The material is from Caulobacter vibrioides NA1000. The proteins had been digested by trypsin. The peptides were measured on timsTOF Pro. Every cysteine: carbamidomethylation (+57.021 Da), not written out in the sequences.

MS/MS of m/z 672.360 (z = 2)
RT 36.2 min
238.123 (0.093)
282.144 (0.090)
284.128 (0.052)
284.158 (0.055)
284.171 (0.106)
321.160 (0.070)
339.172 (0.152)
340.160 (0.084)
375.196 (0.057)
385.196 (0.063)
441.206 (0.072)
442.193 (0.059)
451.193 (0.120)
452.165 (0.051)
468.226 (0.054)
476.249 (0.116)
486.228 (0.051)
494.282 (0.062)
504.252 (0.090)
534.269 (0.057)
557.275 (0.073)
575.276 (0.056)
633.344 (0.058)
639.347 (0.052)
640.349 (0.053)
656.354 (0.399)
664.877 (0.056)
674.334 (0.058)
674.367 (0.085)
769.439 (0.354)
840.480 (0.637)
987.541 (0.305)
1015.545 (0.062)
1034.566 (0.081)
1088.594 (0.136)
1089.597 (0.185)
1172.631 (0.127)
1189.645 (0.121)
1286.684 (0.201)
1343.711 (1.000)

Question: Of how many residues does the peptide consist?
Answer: 12 amino acid residues.

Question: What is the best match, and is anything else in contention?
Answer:
* GPTTFALMQLHK, probability 99%

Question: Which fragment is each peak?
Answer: [(238.123, "b(3)-H2O"), (284.171, "y(2)"), (339.172, "b(4)-H2O"), (476.249, "a(5)"), (486.228, "b(5)-H2O"), (494.282, "y(8) 2+"), (504.252, "b(5)"), (557.275, "b(6)-H2O"), (575.276, "b(6)"), (656.354, "y(5)"), (769.439, "y(6)"), (840.480, "y(7)"), (987.541, "y(8)"), (1088.594, "y(9)"), (1089.597, "y(9) 13C"), (1172.631, "y(10)-NH3"), (1189.645, "y(10)"), (1286.684, "y(11)"), (1343.711, "parent")]

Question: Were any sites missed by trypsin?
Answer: The peptide contains none.